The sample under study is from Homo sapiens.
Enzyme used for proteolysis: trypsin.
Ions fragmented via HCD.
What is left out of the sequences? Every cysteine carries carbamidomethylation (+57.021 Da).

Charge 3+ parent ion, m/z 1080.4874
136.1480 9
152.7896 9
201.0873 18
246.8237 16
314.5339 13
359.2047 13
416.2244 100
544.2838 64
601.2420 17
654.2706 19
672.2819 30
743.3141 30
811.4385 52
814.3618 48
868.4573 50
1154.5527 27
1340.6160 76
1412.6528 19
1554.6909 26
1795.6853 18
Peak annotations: 359.2047 (y3) | 416.2244 (y4) | 544.2838 (y5) | 811.4385 (y8) | 868.4573 (y9) | 1154.5527 (y12) | 1340.6160 (y14) | 201.0873 (b2) | 601.2420 (b6) | 672.2819 (b7) | 743.3141 (b8) | 814.3618 (b9) | 654.2706 (b7-H2O)
Match: EAEAEAAAAGGEQEAQATAAAGEGDNGPGLQGPSR with an M+1 precursor (85%); another sequence or form (15%)
Theoretical neutral mass: 3237.4406 Da | Cleavages seen: 12 of 34 | Organism: Homo sapiens